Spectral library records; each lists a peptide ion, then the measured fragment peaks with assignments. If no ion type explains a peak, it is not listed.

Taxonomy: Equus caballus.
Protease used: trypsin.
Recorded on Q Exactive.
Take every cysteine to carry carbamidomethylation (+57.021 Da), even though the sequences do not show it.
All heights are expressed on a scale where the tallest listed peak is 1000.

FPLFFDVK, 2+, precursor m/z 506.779
    768.428 214 y6
    655.346 396 y5
    620.307 279 PLFFD internal
    523.255 120 LFFD internal
    410.172 475 FFD internal
    361.208 152 y3
    358.212 265 b3
    246.181 1000 y2
    245.129 291 b2
    228.171 171 y2-18
    217.134 502 a2
    147.113 796 y1
    130.086 516 y1-17
How sure: probable

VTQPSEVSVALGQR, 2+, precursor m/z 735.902
    1142.618 1000 y11
    1124.601 49 y11-18
    1045.567 170 y10
    958.531 103 y9
    829.490 214 y8
    730.421 451 y7
    643.389 87 y6
    626.835 24 y12-18(2+)
    544.321 184 y5
    473.284 84 y4
    456.257 34 y4-17
    413.203 107 PSEV internal
    360.199 155 y3
    316.151 53 SEV internal
    314.135 111 PSE internal
    311.171 198 b3-18
    296.124 117 PSE-18 internal
    230.114 90 TQ internal
    217.082 158 SE internal
    212.103 76 TQ-18 internal
    201.124 83 b2
    199.072 45 SE-18 internal
    185.092 98 PS internal
    183.113 411 b2-18
    175.119 259 y1
    173.129 95 a2
    167.082 58 PS-18 internal
    158.093 59 y1-17
    157.098 39 PS-28 internal
How sure: secure

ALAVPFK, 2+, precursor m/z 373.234
    561.341 81 y5
    490.303 58 y4
    391.234 829 y3
    294.181 263 y2
    276.171 35 y2-18
    256.166 43 b3
    245.129 246 PF internal
    217.134 384 PF-28 internal
    185.129 292 b2
    171.113 37 AV internal
    157.134 1000 a2
    147.113 408 y1
    143.118 75 AV-28 internal
    130.087 185 y1-17
How sure: secure